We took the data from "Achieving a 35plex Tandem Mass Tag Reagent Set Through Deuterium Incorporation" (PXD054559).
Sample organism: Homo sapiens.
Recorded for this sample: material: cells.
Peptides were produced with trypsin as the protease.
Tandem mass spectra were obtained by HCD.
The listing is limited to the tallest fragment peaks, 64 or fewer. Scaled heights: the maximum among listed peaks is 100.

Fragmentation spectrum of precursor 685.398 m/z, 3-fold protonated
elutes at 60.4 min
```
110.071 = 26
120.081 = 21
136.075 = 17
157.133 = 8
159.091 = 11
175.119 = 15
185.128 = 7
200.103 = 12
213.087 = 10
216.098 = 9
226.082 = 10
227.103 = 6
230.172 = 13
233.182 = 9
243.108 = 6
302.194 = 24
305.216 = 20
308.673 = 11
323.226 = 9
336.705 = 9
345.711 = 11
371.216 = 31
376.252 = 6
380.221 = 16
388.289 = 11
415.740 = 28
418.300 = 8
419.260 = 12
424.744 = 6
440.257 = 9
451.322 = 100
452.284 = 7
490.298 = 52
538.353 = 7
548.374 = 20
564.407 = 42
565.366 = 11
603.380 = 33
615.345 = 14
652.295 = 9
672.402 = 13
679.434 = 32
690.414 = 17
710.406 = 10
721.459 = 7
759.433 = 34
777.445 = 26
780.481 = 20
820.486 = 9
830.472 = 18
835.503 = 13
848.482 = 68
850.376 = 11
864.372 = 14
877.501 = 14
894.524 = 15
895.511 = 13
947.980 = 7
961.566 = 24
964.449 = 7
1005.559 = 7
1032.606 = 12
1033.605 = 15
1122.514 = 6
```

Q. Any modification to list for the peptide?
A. Yes, report a TMTpro tag on the N-terminus and a TMTpro tag on K14.

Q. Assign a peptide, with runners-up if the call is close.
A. {"(+304.21)-NALSSALAQNTDLK(+304.21)": "99%"}

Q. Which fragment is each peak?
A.
- 451.322: y1
- 848.482: b6
- 490.298: b2
- 564.407: y2
- 759.433: b5-18
- 603.380: b3
- 679.434: y3
- 777.445: b5
- 961.566: b7
- 780.481: y4
- 305.216: whole tag
- 830.472: b6-18
- 690.414: b4
- 894.524: y5
- 1033.605: b8+i
- 877.501: y5-17
- 672.402: b4-18
- 419.260: b1
- 200.103: internal AQ
- 1032.606: b8
- 820.486: a6
- 216.098: internal NT
- 157.133: internal AL-28
- 1005.559: y6-17
- 185.128: internal AL
- 243.108: internal QN